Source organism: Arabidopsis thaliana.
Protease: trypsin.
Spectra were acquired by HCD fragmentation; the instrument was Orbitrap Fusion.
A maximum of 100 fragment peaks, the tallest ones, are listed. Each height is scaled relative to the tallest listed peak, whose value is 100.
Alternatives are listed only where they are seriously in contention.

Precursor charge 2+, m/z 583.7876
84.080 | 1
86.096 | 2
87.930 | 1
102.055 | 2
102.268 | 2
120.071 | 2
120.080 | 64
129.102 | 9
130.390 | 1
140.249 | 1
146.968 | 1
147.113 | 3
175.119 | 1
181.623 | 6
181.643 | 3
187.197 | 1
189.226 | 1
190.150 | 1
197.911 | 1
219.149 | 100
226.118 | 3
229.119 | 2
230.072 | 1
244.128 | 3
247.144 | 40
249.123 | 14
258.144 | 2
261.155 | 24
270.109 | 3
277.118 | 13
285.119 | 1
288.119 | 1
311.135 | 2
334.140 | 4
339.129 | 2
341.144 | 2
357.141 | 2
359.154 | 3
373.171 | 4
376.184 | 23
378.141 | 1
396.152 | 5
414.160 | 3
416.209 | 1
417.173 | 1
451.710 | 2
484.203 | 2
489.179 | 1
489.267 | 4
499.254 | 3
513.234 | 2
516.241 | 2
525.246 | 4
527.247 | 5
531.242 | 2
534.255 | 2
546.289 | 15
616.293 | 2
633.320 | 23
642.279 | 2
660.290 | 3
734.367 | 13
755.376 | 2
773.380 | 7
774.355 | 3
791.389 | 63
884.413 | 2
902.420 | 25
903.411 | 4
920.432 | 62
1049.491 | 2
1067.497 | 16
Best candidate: VFEGTSGIDNK (0.99)
Modified residues: none; Error: -0.7 ppm; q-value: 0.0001; Observed mass: 1165.561 Da; Termini: one end was not made by the enzyme; Order not shown by the fragments: none
Identified fragments: 84.08 -> Imm-K-NH3; 86.10 -> Imm-L/I; 102.06 -> Imm-E; 120.08 -> Imm-F; 129.10 -> y1-H2O; 147.11 -> y1; 219.15 -> a2; 229.12 -> internal ID; 244.13 -> y2-NH3; 247.14 -> b2; 249.12 -> internal FE-CO; 258.14 -> internal SGI; 261.16 -> y2; 270.11 -> internal EGT-H2O; 277.12 -> internal FE; 288.12 -> internal EGT; 334.14 -> internal FEG; 359.15 -> y3-NH3; 373.17 -> internal SGID; 376.18 -> b3; 451.71 -> y9-H2O++; 489.27 -> y4; 516.24 -> b5-H2O; 525.25 -> y10-H2O++; 534.26 -> b5; 546.29 -> y5; 616.29 -> y6-NH3; 633.32 -> y6; 734.37 -> y7; 773.38 -> b8-H2O; 774.36 -> y8-NH3; 791.39 -> b8; 902.42 -> y9-H2O; 903.41 -> y9-NH3; 920.43 -> y9; 1049.49 -> y10-H2O; 1067.50 -> y10